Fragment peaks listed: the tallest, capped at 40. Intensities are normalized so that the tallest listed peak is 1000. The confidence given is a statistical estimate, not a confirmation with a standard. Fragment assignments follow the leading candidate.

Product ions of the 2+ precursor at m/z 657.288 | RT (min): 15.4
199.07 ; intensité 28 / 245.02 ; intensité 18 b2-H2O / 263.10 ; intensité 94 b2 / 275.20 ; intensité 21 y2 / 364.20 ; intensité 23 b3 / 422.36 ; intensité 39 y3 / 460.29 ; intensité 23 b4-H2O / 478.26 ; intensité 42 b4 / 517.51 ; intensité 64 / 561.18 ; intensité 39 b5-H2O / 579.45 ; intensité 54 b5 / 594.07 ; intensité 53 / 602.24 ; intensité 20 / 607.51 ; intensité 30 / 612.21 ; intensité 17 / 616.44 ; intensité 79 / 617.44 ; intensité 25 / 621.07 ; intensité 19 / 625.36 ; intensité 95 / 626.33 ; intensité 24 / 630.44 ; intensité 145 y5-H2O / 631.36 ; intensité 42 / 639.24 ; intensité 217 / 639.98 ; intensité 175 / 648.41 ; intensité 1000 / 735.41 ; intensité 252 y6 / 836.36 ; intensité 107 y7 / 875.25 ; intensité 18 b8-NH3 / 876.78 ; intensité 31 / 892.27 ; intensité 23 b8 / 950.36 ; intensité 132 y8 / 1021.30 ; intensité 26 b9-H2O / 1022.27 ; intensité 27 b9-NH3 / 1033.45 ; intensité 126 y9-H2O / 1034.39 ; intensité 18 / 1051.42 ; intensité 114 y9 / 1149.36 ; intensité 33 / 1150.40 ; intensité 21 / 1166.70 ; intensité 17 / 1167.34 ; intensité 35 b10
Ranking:
- M[Oxidation]DTNTSPEFQK - 0.99
Mods: oxidation on M1 | Molecular formula: C54H84N14O22S | Calculated monoisotopic mass: 1312.5605 Da | Share of listed intensity explained: 40% | Bonds covered: 7 of 10 | Protein: Anti-sigma factor antagonist (btrV, A0A1F2PGQ3) | Protein's organism: Acetobacterium wieringae | Residues the ladder does not order: M1-D2, S6-E8

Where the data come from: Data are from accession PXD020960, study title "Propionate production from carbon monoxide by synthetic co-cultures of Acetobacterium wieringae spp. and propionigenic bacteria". Organisms in this study: Acetobacterium wieringae and Anaerotignum neopropionicum DSM 3847. Experimental condition: strain: Acetobacterium wieringae strain JM + Anaerotignum neopropionicum DSM 3847; material: cell pellet; treatment: carbon monoxide with 20 mM acetate; medium: basal medium with 1 mM formate, 0.1 g/L yeast extract, 20 mM acetate, CO/N2/CO2 (50:30:20) headspace; time: day 15; extract: SDS lysate, in-gel trypsin digest; fraction: gel slice 3. The peptides come from proteins digested with trypsin. Instrument used: LTQ Orbitrap. Fragmentation used: CID. MS2 resolution: low (0.5 m/z tolerance).